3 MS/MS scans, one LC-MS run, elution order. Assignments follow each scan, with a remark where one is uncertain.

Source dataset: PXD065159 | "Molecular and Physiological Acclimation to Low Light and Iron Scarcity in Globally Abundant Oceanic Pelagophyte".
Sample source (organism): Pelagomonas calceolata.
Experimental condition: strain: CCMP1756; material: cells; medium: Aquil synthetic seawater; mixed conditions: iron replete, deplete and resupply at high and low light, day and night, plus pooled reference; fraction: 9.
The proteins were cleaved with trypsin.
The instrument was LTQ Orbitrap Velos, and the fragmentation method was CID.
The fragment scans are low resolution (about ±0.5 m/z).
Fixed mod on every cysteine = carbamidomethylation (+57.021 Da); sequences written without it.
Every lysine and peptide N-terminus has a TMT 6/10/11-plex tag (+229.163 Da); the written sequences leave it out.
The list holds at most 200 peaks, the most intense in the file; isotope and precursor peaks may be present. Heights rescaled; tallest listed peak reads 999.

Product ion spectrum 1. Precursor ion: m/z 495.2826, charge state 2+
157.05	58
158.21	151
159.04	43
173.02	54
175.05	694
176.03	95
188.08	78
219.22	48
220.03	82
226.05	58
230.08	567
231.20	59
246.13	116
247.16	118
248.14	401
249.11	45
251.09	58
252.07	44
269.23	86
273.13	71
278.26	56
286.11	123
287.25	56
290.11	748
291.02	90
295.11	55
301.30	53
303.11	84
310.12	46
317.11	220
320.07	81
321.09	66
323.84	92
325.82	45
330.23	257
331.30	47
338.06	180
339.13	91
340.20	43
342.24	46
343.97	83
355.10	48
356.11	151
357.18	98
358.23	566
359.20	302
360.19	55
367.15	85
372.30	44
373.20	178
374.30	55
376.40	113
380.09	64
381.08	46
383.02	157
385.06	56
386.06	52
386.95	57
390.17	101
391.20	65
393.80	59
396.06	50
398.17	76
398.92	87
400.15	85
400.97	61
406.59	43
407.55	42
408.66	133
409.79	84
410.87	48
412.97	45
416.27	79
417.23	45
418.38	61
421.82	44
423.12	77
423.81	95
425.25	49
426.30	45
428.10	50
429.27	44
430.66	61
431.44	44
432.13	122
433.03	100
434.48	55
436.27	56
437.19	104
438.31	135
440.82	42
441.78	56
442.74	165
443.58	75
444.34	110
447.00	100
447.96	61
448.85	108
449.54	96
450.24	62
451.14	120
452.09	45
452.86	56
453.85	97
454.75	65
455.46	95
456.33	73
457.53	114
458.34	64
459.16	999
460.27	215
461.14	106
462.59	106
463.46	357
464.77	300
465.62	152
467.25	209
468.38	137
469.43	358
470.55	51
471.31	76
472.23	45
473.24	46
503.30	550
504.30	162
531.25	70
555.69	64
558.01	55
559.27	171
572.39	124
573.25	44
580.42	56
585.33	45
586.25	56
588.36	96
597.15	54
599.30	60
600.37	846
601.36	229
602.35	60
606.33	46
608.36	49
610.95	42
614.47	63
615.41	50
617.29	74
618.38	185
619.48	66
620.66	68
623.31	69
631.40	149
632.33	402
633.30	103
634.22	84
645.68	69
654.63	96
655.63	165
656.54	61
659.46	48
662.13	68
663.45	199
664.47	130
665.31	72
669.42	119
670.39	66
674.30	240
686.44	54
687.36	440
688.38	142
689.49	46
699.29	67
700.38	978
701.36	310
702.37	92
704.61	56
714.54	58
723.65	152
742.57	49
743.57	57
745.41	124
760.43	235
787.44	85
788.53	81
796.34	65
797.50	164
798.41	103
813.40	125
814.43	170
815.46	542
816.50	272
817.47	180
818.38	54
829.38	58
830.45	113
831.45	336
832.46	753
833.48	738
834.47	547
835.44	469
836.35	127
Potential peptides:
- QTVEGAR - 0.65
Matched peaks: 175.05 = y1, 246.13 = y2, 303.11 = y3, 432.13 = y4, 531.25 = y5, 632.33 = y6, 358.23 = b1, 459.16 = b2, 687.36 = b4, 815.46 = b6, 286.11 = y3-NH3, 330.23 = a1, 460.27 = b2 isotope, 633.30 = y6 isotope, 688.38 = b4 isotope, 816.50 = b6 isotope

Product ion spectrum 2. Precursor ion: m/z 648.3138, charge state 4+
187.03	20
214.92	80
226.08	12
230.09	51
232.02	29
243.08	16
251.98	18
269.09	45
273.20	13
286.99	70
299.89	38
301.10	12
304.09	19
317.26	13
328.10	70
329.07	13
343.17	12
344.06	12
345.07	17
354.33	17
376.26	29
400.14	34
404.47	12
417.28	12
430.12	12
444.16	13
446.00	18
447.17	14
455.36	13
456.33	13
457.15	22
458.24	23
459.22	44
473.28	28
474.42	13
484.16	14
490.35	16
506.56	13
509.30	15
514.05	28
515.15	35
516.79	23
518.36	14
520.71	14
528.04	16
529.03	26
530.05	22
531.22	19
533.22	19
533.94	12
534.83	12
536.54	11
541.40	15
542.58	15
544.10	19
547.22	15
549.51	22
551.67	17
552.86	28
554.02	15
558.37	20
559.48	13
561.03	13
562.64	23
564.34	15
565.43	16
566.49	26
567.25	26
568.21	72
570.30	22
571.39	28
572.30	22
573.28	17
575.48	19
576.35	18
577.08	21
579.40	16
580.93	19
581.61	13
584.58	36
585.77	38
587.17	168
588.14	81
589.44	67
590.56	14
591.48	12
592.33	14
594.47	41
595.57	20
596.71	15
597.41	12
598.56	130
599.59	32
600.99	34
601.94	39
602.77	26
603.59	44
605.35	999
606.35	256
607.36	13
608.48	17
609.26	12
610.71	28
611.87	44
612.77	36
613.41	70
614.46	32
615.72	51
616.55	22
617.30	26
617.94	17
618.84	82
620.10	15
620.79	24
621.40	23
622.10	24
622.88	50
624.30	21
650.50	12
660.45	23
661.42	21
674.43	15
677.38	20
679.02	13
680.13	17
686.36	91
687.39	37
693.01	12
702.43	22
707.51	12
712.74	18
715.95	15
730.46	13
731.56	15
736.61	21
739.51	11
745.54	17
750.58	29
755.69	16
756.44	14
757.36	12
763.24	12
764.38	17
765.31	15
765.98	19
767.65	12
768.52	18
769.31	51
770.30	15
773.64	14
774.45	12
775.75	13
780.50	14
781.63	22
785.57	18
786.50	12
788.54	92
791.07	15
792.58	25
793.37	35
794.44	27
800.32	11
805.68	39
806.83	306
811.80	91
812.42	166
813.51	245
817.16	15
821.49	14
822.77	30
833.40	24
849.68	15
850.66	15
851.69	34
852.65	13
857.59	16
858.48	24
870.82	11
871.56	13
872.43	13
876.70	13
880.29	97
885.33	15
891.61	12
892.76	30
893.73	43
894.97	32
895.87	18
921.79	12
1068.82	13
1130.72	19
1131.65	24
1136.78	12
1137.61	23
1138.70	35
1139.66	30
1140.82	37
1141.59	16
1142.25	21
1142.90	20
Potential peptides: none found

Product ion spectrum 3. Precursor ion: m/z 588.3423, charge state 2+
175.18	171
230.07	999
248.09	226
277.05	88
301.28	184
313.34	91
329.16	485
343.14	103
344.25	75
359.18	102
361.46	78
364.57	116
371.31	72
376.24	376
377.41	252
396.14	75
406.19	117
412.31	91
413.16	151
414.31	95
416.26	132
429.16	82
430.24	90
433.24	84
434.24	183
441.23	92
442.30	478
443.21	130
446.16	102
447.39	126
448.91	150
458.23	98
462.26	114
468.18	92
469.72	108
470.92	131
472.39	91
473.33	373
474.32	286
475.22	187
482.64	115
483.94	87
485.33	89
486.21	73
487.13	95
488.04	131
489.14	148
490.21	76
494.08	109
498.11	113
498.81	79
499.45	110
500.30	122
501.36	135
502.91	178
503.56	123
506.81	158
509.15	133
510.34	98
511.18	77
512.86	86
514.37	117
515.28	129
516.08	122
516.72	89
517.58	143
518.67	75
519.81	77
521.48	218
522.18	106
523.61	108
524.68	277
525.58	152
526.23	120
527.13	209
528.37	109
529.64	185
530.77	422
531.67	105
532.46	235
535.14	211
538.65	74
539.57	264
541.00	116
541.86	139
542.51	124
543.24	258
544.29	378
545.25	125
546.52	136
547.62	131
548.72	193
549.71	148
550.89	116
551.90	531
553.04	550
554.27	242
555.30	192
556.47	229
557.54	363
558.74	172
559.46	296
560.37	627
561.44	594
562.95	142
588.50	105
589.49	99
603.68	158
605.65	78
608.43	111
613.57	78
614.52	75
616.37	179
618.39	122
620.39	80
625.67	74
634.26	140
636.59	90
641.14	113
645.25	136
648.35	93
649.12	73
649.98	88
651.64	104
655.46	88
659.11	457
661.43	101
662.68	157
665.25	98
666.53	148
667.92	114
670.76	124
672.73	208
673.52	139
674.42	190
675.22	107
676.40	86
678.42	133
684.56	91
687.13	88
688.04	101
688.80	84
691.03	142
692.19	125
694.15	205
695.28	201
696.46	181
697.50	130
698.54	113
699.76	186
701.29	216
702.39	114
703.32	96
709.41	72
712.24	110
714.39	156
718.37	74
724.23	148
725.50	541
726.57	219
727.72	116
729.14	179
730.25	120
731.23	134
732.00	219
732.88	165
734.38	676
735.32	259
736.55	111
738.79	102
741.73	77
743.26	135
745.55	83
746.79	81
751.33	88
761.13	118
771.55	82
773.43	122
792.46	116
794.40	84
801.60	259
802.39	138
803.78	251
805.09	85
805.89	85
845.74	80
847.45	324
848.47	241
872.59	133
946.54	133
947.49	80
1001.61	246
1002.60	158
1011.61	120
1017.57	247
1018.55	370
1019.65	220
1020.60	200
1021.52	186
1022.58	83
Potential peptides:
- VLPWFER - 0.70
Matched peaks: 175.18 = y1, 734.38 = y5, 847.45 = y6, 329.16 = b1, 442.30 = b2, 725.50 = b4, 872.59 = b5, 1001.61 = b6, 301.28 = a1, 443.21 = b2 isotope, 726.57 = b4 isotope, 735.32 = y5 isotope, 1002.60 = b6 isotope